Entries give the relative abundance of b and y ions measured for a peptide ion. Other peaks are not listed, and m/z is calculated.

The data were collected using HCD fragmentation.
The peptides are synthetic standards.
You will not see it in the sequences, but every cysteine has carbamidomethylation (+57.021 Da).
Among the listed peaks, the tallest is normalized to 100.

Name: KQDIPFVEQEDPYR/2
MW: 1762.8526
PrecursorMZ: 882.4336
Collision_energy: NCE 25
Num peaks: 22
175.119 3 y1
257.161 9 b2
372.188 21 b3
435.235 74 y3
485.272 70 b4
550.262 6 y4
640.301 9 y10 2+
679.305 3 y5
696.843 2 y11 2+
729.393 3 b6
807.363 8 y6
818.386 10 y13 2+
828.461 10 b7
936.406 14 y7
957.504 4 b8
1035.474 6 y8
1182.543 3 y9
1214.605 3 b10
1279.595 100 y10
1329.632 21 b11
1392.679 8 y11
1507.706 5 y12

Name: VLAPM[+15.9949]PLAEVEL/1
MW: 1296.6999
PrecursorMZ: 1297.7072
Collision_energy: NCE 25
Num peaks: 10
528.285 9 b5
625.338 4 b6
738.422 23 b7
770.429 44 y7
809.459 27 b8
938.502 33 b9
1014.518 100 y9
1037.570 53 b10
1085.555 35 y10
1166.613 26 b11

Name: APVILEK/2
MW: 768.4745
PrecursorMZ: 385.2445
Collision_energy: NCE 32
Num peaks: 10
147.113 52 y1
169.097 38 b2
268.166 9 b3
276.155 51 y2
349.726 100 y6 2+
381.250 3 b4
389.239 67 y3
502.324 97 y4
601.392 76 y5
698.445 20 y6